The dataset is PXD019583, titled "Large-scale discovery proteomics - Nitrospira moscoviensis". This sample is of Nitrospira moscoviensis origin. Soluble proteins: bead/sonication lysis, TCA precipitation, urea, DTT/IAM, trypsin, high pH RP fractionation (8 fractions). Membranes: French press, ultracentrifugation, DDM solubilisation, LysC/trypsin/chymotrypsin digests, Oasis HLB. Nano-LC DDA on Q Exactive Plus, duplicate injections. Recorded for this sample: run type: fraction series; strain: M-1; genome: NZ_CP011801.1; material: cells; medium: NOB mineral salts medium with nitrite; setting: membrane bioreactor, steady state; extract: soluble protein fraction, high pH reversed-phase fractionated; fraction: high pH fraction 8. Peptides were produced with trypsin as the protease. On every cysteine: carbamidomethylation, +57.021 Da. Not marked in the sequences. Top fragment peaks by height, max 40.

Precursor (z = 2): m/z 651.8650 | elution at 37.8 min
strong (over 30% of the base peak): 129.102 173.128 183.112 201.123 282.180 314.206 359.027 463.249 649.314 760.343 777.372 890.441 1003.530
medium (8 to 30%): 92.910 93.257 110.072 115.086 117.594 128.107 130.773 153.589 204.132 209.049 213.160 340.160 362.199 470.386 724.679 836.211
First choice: VTVLLQGETGTGK (very strong)
PTMs: none | Calculated mass: 1301.7191 Da
Peak assignments:
129.102: y_1-H2O
173.128: a_2
183.112: b_2-H2O
201.123: b_2
204.132: y_2
213.160: int. VL
282.180: b_3-H2O
314.206: int. TVL
362.199: y_4
463.249: y_5
649.314: y_7
760.343: y_8-NH3
777.372: y_8
890.441: y_9
1003.530: y_10